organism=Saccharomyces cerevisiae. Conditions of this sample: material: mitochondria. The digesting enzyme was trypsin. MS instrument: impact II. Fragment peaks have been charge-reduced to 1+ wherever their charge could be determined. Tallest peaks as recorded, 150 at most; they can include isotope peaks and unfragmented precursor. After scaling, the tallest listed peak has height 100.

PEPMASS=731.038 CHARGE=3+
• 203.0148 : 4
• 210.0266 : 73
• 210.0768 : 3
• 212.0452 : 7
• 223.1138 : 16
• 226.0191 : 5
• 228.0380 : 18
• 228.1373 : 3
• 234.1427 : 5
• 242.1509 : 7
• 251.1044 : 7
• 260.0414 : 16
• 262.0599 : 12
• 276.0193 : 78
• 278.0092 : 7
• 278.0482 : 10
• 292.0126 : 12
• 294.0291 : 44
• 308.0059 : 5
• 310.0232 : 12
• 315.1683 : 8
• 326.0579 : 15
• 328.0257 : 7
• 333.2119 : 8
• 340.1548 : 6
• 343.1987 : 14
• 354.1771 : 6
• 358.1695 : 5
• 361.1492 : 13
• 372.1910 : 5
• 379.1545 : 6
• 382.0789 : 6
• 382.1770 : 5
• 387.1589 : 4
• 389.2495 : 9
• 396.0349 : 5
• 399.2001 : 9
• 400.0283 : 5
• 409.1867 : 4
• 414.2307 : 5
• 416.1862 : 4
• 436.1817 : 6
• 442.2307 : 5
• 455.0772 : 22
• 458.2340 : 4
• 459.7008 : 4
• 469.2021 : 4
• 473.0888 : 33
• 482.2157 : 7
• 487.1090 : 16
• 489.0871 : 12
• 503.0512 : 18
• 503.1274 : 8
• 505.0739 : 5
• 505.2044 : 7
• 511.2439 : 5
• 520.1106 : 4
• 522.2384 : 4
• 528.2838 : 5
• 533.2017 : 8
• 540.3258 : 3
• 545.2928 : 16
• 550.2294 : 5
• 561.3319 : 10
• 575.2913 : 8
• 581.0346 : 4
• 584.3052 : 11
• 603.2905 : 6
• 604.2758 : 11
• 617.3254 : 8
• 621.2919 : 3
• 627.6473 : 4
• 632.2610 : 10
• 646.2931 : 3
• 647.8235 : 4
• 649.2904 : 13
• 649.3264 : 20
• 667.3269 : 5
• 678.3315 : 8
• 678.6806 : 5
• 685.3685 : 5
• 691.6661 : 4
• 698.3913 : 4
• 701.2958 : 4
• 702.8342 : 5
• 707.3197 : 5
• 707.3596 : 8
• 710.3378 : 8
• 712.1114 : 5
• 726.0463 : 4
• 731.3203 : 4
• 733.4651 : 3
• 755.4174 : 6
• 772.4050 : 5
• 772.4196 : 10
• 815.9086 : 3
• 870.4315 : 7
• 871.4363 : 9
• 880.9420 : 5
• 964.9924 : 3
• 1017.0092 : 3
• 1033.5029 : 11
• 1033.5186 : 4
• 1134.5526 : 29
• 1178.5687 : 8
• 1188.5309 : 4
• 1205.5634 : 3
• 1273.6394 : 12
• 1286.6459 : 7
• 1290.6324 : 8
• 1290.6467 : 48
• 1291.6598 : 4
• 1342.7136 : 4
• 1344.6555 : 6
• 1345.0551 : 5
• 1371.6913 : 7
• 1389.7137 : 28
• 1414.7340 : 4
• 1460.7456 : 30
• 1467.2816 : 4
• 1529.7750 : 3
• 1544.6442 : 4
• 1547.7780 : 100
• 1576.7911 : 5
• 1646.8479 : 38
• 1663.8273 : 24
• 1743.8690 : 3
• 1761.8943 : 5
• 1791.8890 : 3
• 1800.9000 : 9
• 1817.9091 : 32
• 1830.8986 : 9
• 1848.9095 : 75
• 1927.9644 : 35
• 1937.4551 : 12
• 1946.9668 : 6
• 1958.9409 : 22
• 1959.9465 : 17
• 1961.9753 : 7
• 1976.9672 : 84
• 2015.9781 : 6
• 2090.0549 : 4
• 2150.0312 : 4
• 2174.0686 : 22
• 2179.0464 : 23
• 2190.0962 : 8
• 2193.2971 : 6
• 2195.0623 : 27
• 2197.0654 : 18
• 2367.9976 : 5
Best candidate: TLQGQSYRDQLELNPDVSK
Assignment confidence: 0.99
Calculated mass: 2190.0917 Da
Intensity explained: 22%
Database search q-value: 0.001
Protein match: Ribosome assembly protein RSM22, mitochondrial (RSM22, P36056)
Organism: Saccharomyces cerevisiae
Residues whose order the peaks leave open: R8-L11, L13-N14, S18-K19
Fragment ions:
- 234.1427: y2
- 333.2119: y3
- 343.1987: b3
- 436.1817: int(GQSY)
- 442.2307: y8-H2O^2+
- 511.2439: b5-NH3
- 528.2838: b5
- 545.2928: y5
- 707.3596: y12^2+
- 710.3378: b12^2+
- 772.4196: y7
- 1273.6394: b11-NH3
- 1290.6467: b11
- 1291.6598: b11 M+1
- 1576.7911: y13
- 1663.8273: y14
- 1743.8690: b15
- 1791.8890: y15
- 1830.8986: y16-H2O
- 1848.9095: y16
- 1958.9409: y17-H2O
- 1959.9465: y17-H2O M+1
- 1976.9672: y17
- 2090.0549: y18